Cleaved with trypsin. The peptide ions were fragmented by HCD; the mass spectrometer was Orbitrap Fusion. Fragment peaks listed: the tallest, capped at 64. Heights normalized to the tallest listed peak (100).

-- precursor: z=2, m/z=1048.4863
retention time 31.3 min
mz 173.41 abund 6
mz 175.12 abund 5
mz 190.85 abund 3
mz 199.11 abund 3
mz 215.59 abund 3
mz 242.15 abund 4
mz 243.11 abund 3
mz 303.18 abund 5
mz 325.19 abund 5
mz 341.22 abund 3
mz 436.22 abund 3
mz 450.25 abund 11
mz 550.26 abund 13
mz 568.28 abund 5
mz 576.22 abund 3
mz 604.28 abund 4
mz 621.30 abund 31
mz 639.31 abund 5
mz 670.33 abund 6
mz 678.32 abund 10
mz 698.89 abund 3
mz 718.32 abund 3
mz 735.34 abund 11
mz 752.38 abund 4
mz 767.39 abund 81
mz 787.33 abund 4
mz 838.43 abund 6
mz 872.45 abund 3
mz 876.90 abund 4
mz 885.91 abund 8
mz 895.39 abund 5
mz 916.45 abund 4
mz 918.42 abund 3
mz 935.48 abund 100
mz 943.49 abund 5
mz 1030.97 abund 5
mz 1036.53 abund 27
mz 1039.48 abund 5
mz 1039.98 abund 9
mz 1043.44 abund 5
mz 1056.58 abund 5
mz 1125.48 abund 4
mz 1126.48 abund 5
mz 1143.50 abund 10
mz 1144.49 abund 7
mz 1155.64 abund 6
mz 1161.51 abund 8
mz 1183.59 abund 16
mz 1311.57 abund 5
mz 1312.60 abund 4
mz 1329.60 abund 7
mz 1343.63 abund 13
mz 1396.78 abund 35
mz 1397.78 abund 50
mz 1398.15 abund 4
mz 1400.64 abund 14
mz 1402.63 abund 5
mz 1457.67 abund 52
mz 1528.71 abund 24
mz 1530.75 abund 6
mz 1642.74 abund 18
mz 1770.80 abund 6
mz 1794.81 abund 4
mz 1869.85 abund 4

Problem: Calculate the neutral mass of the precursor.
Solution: 2094.958 Da, where the mass equals 2 times (m/z − 1.00728).

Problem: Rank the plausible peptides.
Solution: EPVQNAGGC[+57.0215]FTPAPGYFQR - 0.99

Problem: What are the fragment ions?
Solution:
y1 175.12
a2 199.11
int. QN 243.11
y2 303.18
int. PVQ 325.19
b4-H2O 436.22
y3 450.25
b5-H2O 550.26
b5 568.28
b6-H2O 621.30
b6 639.31
y5 670.33
b7-H2O 678.32
b8-H2O 735.34
y6 767.39
y7 838.43
y16-H2O++ 876.90
y16++ 885.91
y8 935.48
y9 1036.53
precursor-H2O++ 1039.48
precursor-NH3++ 1039.98
b10-NH3 1043.44
b11-H2O 1143.50
b11-NH3 1144.49
b11 1161.51
y10 1183.59
b13-H2O 1311.57
b13 1329.60
y11 1343.63
y12 1400.64
y13 1457.67
y14 1528.71
y15 1642.74
y16 1770.80
y17 1869.85

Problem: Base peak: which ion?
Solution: It is y8 at m/z 935.48: the last 8 residues (PAPGYFQR), charge 1+.

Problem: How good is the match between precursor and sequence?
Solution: We calculate m/z 1048.4864, so the error is -0.1 ppm.

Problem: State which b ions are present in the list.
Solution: b5, b6, b11 and b13.